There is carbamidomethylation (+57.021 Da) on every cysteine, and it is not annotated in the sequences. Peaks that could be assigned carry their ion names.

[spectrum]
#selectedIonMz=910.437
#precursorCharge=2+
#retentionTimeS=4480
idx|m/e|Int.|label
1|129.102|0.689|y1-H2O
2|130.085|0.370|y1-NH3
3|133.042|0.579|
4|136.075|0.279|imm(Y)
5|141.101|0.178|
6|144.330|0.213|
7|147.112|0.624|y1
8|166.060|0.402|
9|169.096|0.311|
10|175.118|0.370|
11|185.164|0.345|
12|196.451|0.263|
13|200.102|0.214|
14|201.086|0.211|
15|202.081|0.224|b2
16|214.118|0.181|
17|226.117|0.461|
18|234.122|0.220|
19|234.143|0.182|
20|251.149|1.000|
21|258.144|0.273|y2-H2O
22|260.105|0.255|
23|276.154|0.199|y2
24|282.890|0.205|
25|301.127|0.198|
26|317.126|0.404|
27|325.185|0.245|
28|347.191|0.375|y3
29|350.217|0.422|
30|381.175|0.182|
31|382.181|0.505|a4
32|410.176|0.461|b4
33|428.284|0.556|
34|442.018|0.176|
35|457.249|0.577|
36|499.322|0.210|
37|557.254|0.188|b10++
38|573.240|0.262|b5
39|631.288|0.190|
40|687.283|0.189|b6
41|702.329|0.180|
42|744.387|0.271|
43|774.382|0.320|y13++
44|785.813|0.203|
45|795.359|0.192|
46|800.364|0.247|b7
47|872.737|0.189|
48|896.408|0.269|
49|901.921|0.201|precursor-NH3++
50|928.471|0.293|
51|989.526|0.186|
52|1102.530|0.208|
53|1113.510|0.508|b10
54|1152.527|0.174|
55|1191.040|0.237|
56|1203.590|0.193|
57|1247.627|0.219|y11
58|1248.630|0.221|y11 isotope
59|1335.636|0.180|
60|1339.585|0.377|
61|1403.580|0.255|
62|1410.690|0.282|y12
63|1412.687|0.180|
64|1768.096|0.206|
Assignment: SNAHYNLQNAFNVAEK
ID confidence: 0.99
Molecular formula: C79H118N24O26
Calculated mass: 1818.8649 Da
Intensity explained: 35%
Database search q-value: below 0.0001
Protein: Spectrin beta chain (SPTBN2, A0A671YL46)
Position in protein: 231-246

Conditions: Source organism: Sparus aurata. Proteins were proteolysed with trypsin. The mass spectrometer was Q Exactive.